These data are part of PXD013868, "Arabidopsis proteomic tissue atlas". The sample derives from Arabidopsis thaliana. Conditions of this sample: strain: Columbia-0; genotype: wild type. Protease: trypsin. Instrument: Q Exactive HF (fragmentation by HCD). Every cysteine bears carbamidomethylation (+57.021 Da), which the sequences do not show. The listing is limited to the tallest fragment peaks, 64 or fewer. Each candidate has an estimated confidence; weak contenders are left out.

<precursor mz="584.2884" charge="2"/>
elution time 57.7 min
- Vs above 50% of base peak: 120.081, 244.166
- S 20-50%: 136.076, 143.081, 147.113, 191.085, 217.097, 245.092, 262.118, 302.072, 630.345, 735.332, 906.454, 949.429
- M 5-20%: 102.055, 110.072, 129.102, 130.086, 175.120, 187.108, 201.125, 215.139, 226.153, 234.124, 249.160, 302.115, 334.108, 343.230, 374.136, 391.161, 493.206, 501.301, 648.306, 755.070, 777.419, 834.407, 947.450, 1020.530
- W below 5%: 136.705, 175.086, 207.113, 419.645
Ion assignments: 102.055: Imm-E, 120.081: Imm-F, 129.102: y1-H2O, 130.086: y1-NH3, 147.113: y1, 201.125: internal-TV, 226.153: y2-H2O, 234.124: a2, 244.166: y2, 245.092: b2-NH3, 262.118: b2, 343.230: y3, 374.136: b3-NH3, 391.161: b3, 501.301: y5, 630.345: y6, 777.419: y7, 906.454: y8
Sequence: FNEFEGTVPK - 99%
Mods: none | Elemental formula: C54H78N12O17 | Backbone bonds with an ion: 7 of 9 | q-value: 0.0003 | Neutral mass: 1166.562 Da | Residues whose order the peaks leave open: F1-N2, G6-T7